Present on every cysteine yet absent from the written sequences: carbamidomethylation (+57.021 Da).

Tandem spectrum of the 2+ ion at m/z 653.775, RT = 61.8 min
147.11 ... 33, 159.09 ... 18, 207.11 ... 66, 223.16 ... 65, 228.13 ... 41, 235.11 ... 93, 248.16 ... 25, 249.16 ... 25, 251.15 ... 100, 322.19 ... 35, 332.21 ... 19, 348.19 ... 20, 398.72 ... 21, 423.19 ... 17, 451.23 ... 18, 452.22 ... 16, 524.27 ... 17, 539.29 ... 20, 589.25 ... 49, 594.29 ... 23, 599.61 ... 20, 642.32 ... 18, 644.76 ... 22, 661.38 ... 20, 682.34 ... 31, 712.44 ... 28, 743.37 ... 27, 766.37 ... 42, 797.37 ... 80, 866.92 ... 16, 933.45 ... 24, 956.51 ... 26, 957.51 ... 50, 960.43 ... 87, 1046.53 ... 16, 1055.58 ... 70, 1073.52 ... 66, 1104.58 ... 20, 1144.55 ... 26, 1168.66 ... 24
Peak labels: 322.19 = y2; 451.23 = y3; 766.37 = y6; 452.22 = y7 2+; 644.76 = precursor-H2O 2+
Sequence: [+42.0106]-MDDHSLDEFR (0.90)
Mods: acetylation on the N-terminus
Formula: C54H79N15O21S
Theoretical neutral mass: 1305.5296 Da
Matched intensity: 9%
Backbone bonds with an ion: 4 of 9
Source protein: F-box/WD repeat-containing protein 8 (FBXW8, E1BGE6)
Position in protein: 1-10
Observed mass: 1305.535 Da
Stretches of unproven order: M1-D3, S5-D7, F9-R10
Probable co-eluting peptide: YALYDASFETK, charge 2, m/z 654.31; its peaks: 147.11 = y1; 235.11 = b2; 248.16 = y2; 348.19 = b3; 524.27 = y4; 682.34 = y6; 797.37 = y7; 960.43 = y8; 1073.52 = y9; 1144.55 = y10

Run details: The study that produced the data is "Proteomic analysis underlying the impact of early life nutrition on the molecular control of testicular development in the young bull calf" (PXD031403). The sample under study is from Bos taurus. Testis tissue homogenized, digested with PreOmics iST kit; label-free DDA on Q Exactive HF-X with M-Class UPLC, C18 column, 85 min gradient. Experimental condition: material: testes parenchyma. Digestion enzyme: trypsin. Fragmentation was done with HCD.